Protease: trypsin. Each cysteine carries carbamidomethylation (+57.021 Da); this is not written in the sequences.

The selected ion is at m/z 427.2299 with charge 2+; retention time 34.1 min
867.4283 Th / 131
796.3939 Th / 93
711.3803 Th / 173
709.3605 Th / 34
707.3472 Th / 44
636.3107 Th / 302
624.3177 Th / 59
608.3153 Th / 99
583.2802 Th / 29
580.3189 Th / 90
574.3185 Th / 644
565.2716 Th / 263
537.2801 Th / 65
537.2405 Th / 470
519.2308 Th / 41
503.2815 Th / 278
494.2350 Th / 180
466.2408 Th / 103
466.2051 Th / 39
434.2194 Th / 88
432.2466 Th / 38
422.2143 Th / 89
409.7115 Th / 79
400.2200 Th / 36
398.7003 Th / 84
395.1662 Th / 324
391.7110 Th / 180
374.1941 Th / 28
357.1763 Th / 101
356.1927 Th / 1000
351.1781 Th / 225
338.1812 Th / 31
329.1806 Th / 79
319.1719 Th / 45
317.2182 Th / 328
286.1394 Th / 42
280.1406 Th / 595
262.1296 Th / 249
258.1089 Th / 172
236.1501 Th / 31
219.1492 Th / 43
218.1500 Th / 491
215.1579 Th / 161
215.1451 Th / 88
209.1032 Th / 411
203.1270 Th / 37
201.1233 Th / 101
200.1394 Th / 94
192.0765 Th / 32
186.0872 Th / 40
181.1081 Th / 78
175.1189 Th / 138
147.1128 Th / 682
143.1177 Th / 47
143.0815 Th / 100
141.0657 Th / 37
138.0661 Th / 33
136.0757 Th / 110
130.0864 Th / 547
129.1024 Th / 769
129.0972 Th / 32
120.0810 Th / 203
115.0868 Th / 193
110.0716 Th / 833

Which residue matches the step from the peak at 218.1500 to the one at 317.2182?
Between the peaks lies a gap of 99.0682, matching valine (V), for which the residue mass is 99.0684.

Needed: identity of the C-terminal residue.
Lysine, written K.

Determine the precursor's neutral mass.
852.445 Da, calculated as (m/z − 1.00728) × 2.

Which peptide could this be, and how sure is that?
AAHAADVAK
Conf.: 99%

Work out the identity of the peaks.
110.0716: imm H
115.0868: a2
129.1024: y1-18
130.0864: y1-17
143.0815: b2
147.1128: y1
181.1081: int(AH-28)
200.1394: y2-18
201.1233: y2-17
209.1032: int(AH)
218.1500: y2
258.1089: int(AAD)
262.1296: b3-18
280.1406: b3
286.1394: int(ADV)
317.2182: y3
351.1781: b4
356.1927: y7^2
357.1763: int(AADV)
391.7110: y8^2
395.1662: int(HAAD)
422.2143: b5
432.2466: y4
503.2815: y5
519.2308: b6-18
537.2405: b6
574.3185: y6
608.3153: a7
636.3107: b7
707.3472: b8
711.3803: y7

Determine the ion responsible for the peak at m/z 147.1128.
The peak at m/z 147.1128 belongs to y1, i.e. the last residue (K), charge 1+.

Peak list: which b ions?
b2, b3, b4, b5, b6, b7 and b8.